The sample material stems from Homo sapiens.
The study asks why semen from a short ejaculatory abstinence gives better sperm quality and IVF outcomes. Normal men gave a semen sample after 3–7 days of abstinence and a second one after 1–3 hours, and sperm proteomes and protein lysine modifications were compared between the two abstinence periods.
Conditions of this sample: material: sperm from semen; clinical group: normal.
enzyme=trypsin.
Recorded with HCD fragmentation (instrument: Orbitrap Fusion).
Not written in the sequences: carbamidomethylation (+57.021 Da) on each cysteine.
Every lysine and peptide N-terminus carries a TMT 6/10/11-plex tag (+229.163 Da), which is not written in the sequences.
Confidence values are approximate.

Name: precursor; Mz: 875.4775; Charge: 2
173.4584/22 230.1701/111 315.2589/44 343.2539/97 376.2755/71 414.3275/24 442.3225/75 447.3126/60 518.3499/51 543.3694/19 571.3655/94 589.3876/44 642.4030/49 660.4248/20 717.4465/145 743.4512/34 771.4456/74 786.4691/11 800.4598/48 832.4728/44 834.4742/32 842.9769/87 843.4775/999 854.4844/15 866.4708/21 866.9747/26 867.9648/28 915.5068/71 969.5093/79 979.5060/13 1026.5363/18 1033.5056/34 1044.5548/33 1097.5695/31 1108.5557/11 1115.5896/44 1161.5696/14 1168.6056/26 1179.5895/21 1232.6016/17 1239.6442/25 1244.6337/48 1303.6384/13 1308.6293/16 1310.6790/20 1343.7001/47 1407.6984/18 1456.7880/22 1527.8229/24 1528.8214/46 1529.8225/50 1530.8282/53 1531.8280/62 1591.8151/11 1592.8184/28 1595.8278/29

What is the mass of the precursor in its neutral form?
Multiplying (m/z − 1.00728) by 2 gives a neutral mass of 1748.940 Da.

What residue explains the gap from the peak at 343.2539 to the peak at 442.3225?
The observed gap, 99.0686, agrees with the residue mass of valine (V), 99.0684.

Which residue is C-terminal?
Lysine (K)

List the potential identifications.
LVEAEM(ox)DGAAAAK
Confidence in the match: 0.99
Other possibilities: -

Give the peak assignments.
376.2755 [y1+], 447.3126 [y2+], 518.3499 [y3+], 589.3876 [y4+], 660.4248 [y5+], 717.4465 [y6+], 832.4728 [y7+], 979.5060 [y8+], 1108.5557 [y9+], 1179.5895 [y10+], 1308.6293 [y11+], 1407.6984 [y12+], 343.2539 [b1+], 442.3225 [b2+], 571.3655 [b3+], 642.4030 [b4+], 771.4456 [b5+], 1033.5056 [b7+], 1161.5696 [b9+], 1232.6016 [b10+], 1303.6384 [b11+], 915.5068 [y8-CH4SO+], 1044.5548 [y9-CH4SO+], 1115.5896 [y10-CH4SO+], 1244.6337 [y11-CH4SO+], 1343.7001 [y12-CH4SO+], 854.4844 [b6-CH4SO+], 969.5093 [b7-CH4SO+], 1026.5363 [b8-CH4SO+], 1097.5695 [b9-CH4SO+], 1168.6056 [b10-CH4SO+], 1239.6442 [b11-CH4SO+], 1310.6790 [b12-CH4SO+], 315.2589 [a1+], 414.3275 [a2+], 543.3694 [a3+], 743.4512 [a5+], 843.4775 [prec-CH4SO++], 866.4708 [prec-H2O++], 230.1701 [intact tag], 866.9747 [prec-H2O++ M+1]

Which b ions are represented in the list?
b1, b2, b3, b4, b5, b7, b9, b10 and b11.

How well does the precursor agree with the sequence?
Calculated m/z: 875.4765; error: +1.2 ppm.

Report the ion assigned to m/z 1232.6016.
You are looking at b10+ at m/z 1232.6016, which corresponds to the first 10 residues (LVEAEMDGAA), charge 1+.